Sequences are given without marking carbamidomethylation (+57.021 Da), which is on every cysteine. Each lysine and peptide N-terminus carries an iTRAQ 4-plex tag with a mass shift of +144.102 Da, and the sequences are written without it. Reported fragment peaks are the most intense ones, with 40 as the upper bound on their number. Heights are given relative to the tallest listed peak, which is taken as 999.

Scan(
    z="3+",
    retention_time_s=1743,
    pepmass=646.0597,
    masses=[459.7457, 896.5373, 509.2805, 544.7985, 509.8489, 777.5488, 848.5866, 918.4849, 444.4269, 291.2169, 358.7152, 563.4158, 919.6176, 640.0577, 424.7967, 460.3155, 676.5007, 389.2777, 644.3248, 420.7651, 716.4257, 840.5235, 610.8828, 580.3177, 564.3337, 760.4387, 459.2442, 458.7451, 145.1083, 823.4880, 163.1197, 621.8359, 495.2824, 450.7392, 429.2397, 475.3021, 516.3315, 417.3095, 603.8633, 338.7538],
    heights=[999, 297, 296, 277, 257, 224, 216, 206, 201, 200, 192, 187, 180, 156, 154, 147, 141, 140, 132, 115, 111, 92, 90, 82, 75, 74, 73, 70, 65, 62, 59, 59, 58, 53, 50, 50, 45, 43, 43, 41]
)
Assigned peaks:
y(1): 291.22
y(2): 563.42
y(3): 676.50
y(3)^2: 338.75
y(4): 777.55
y(4)^2: 389.28
y(5): 848.59
y(5)^2: 424.80
y(6): 919.62
y(6)^2: 460.32
y(7)^2: 509.85
y(9)^2: 610.88
y(12)^2: 760.44
b(1): 417.31
b(4): 716.43
b(4)^2: 358.72
b(6): 918.48
b(6)^2: 459.75
b(7)^2: 509.28
b(8)^2: 544.80
b(9)^2: 580.32
b(12)^2: 823.49
b(6)-18^2: 450.74
b(10)-18^2: 621.84
prec-18^3: 640.06
First choice: KSPDSDVAATLKK [very strong, 99%]
Precursor error: +4.4 ppm
Source protein: Eukaryotic translation initiation factor 5B (EIF5B, O60841)

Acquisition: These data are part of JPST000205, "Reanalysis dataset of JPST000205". Biological source: Homo sapiens. Experimental condition: strain: HCT116; material: cells; health: colorectal cancer; itraq mix: metastatic clone (116, 117) vs non-metastatic parent clone (114, 115). Enzymatic digestion was performed using trypsin. Instrument of acquisition: LTQ Orbitrap Velos.